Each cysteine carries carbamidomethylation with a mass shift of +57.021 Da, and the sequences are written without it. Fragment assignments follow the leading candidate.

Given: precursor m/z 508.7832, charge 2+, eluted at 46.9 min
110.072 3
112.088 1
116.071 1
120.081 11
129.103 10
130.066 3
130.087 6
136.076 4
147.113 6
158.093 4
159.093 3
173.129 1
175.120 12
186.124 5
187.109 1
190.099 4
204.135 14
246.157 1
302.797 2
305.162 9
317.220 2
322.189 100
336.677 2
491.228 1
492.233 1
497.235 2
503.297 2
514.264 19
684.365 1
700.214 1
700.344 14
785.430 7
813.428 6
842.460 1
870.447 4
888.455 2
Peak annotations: 112.088: imm R-NH3, 129.103: y1-H2O, 130.087: y1-NH3, 147.113: y1, 159.093: imm W, 186.124: y2-H2O, 187.109: y2-NH3, 204.135: y2, 317.220: y3, 497.235: b4-NH3, 503.297: y4, 514.264: b4, 700.344: b5, 785.430: a6, 813.428: b6, 842.460: a7, 870.447: b7
Rank 1: RLEDWLGK
Match confidence: 99%
Mods: none
Mass error: +6.7 ppm
Matched intensity: 39%
Cleavages seen: 4 of 7
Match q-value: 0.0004
Precursor neutral mass: 1015.552 Da
Stretches of unproven order: R1-D4

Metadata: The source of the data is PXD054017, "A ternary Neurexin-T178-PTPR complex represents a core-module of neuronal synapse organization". Organisms in this study: Mus musculus and Rattus norvegicus. The peptides result from digestion with trypsin. Precursor fragmentation: HCD.